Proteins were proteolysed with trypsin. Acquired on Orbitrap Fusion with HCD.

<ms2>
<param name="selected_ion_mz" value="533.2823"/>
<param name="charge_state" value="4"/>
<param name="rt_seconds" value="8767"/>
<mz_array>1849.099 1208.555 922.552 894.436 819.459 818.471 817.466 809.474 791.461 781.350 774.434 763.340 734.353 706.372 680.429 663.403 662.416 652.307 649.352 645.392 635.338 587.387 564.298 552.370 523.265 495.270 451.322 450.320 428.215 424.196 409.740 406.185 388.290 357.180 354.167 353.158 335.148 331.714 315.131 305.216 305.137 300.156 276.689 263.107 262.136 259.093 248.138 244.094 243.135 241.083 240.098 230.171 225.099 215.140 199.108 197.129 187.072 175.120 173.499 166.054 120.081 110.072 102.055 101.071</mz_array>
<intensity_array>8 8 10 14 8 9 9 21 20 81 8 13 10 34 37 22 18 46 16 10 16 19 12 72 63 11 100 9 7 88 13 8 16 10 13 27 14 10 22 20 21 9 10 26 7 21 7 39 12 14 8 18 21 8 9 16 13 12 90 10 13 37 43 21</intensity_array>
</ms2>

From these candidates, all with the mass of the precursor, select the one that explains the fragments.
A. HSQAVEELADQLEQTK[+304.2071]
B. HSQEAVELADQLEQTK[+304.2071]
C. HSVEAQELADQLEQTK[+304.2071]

It is A, HSQAVEELADQLEQTK[+304.2071]. How many b and y ions does each candidate match? 15 for A, 12 for B and 11 for C.

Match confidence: 0.99
Identified fragments: 451.322 y1; 424.196 b4; 781.350 b7; 552.370 y2; 523.265 b5; 652.307 b6; 102.055 imm. E; 244.094 int DQ; 110.072 imm. H; 680.429 y3; 353.158 b3; 315.131 int ADQ; 663.403 y3-NH3; 259.093 int EE; 809.474 y4; 101.071 imm. Q; 225.099 b2; 791.461 y4-H2O; 305.216 whole tag; 662.416 y3-H2O; 241.083 int EE-H2O; 894.436 b8; 335.148 b3-H2O; 187.072 int AD; 763.340 b7-H2O; 243.135 int EL; 495.270 a5; 331.714 y3-H2O++; 922.552 y5; 276.689 y2++; 357.180 int DQL; 300.156 int AVE; 215.140 int EL-CO; 406.185 b4-H2O; 1208.555 b11; 262.136 b5++; 428.215 int QAVE